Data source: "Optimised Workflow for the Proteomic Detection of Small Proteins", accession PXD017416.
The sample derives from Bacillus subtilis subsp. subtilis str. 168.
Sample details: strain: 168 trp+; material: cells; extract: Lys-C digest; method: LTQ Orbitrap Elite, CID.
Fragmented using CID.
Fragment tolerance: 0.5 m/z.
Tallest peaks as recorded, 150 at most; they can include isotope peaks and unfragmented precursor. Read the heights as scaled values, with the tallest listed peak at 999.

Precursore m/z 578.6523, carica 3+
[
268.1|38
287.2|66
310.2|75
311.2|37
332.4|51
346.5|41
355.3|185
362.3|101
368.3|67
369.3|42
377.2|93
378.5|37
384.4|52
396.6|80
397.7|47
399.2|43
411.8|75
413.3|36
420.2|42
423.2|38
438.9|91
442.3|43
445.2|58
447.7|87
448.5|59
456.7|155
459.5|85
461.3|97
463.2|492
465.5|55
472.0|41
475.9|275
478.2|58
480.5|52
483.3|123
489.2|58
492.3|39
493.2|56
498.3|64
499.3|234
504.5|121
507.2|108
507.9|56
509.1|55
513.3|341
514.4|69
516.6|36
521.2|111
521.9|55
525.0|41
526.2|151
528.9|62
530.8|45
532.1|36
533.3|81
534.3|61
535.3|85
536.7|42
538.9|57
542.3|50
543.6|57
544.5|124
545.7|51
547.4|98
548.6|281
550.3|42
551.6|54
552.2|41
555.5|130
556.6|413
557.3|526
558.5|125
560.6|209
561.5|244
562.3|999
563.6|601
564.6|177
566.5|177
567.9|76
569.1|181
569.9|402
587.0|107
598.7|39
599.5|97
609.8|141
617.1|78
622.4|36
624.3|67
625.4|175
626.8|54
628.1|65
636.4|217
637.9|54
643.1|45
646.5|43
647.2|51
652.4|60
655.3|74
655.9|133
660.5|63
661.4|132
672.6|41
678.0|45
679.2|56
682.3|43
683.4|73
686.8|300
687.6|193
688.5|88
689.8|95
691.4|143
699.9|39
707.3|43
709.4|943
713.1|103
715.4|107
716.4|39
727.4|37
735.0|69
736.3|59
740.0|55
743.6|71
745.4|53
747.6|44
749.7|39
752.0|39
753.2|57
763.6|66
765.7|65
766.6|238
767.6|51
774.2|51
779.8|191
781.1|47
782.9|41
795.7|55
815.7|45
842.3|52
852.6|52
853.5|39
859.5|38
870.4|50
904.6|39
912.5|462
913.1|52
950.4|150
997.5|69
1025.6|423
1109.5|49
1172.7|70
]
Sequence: (cam)-KVQLVGDDLFVTNTK (weak) / K(cam)VQLVGDDLFVTNTK (very weak)
Positional isomers that this scan does not fully resolve.
Precursor neutral mass: 1732.935 Da
Explained peaks (best match):
mz,ion
355.3,y6²⁺
362.3,y3
413.3,b3
456.7,b8²⁺
463.2,y4
504.5,b9-H2O²⁺
513.3,b9²⁺
555.5,y10²⁺
562.3,y5
587.0,b10²⁺
625.4,b5
636.4,b11²⁺
661.4,y12²⁺
686.8,b12²⁺
691.4,y6-H2O
709.4,y6
912.5,b8
1025.6,b9
1109.5,y10
1172.7,b10